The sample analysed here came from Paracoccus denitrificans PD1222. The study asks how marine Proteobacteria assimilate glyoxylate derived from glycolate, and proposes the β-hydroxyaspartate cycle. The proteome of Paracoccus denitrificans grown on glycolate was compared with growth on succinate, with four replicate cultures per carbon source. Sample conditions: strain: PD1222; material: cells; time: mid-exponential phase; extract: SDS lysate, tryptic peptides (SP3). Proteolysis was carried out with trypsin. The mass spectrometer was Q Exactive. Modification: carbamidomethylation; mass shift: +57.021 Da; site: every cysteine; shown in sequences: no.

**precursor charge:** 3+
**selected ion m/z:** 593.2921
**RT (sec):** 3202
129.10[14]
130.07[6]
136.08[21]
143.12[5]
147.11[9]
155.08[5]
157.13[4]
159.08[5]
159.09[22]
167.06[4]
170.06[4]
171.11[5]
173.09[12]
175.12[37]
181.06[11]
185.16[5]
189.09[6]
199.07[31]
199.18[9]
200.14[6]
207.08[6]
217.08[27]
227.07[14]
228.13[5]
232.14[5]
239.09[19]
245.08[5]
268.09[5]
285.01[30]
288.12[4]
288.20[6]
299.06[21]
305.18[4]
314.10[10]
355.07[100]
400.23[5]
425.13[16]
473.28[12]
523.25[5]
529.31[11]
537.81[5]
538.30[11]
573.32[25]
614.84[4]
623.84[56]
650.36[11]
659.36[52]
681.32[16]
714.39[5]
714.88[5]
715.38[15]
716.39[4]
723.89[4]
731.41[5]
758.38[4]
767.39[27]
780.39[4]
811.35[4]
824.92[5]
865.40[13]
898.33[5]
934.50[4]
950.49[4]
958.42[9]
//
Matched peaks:
175.12,y1+
731.41,y6+
473.28,y8++
537.81,y9++
573.32,y10++
623.84,y11++
659.36,y12++
723.89,y13++
767.39,y14++
824.92,y15++
245.08,b2+
714.39,y6-NH3+
614.84,y11-H2O++
650.36,y12-H2O++
714.88,y13-H2O++
715.38,y13-NH3++
758.38,y14-H2O++
227.07,b2-H2O+
314.10,b3-H2O+
217.08,a2+
288.12,int SEA
Potential peptides:
1. EDSEATAETLSAELRR	firm
Mods: none
Chemical formula: C71H120N22O31
Mass error: +3.1 ppm
Intensity explained: 40%
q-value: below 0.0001
Protein match: AMP-dependent synthetase and ligase (Pden_3230, A1B717)
Species: Paracoccus denitrificans
Precursor neutral mass: 1776.854 Da
Stretches of unproven order: T9-L10, S11-R15